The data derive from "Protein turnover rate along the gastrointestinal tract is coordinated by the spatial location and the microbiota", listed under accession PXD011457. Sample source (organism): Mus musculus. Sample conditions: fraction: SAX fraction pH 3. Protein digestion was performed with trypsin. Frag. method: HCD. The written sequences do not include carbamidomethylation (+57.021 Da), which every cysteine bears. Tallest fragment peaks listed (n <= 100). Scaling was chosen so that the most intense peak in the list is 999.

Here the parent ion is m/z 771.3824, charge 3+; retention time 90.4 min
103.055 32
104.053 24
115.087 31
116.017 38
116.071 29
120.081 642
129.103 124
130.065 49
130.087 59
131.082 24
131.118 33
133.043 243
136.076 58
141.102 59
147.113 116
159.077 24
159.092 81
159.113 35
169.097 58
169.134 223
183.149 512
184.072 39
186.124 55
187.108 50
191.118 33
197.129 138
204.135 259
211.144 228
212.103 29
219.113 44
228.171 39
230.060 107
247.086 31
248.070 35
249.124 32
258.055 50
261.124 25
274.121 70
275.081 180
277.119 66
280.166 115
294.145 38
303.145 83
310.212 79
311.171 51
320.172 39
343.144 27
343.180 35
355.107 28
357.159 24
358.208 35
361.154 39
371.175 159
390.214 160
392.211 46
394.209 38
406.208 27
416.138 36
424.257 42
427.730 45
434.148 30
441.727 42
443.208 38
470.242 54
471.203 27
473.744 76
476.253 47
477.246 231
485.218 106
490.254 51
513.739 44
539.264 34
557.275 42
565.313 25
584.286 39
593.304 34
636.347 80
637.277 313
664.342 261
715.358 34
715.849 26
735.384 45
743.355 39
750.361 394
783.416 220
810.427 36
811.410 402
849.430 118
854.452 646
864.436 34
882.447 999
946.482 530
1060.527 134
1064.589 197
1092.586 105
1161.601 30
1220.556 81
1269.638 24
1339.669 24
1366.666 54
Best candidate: YRSVSAFAPICNPVLCSWGK 0.99
Modified residues: only the fixed ones
Monoisotopic mass: 2311.1242 Da
Cleavages seen: 16 of 19
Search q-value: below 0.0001
Source protein: S-formylglutathione hydrolase (Esd, Q9R0P3)
Position in protein: 166-185
Observed mass: 2311.125 Da
Residues the ladder does not order: Y1-R2, S3-S5
Assignments: imm. F (120.081); y1-H2O (129.103); y1-NH3 (130.087); SA-CO internal (131.082); imm. C(cam) (133.043); imm. Y (136.076); AP-CO internal (141.102); y1 (147.113); SA internal (159.077); imm. W (159.092); AP internal (169.097); PV-CO internal (169.134); PI-CO internal (183.149); y2-H2O (186.124); y2-NH3 (187.108); AF-CO internal (191.118); PV internal (197.129); y2 (204.135); PI internal (211.144); NP internal (212.103); AF internal (219.113); CS-H2O internal (230.060); CN-CO internal (247.086); CS internal (248.070); IC internal (274.121); CN internal (275.081); b2-NH3 (303.145); PVL internal (310.212); NPV internal (311.171); b2 (320.172); LCS-H2O internal (343.144); LCS internal (361.154); PIC internal (371.175); y3 (390.214); b7^2+ (406.208); CSW-H2O internal (416.138); NPVL internal (424.257); CSW internal (434.148); b8^2+ (441.727); PVLC internal (470.242); CNPV internal (471.203); y8^2+ (473.744); y4 (477.246); PICN internal (485.218); b9^2+ (490.254); PVLCS internal (557.275); a5 (565.313); b5 (593.304); a6 (636.347); y5 (637.277); b6 (664.342); y12^2+ (715.849); PVLCSW internal (743.355); y6 (750.361); a7 (783.416); b7 (811.410); y7 (849.430); a8 (854.452); b8-H2O (864.436); b8 (882.447); y8 (946.482); y9 (1060.527); a10 (1064.589); b10 (1092.586); y10 (1220.556); b12 (1366.666)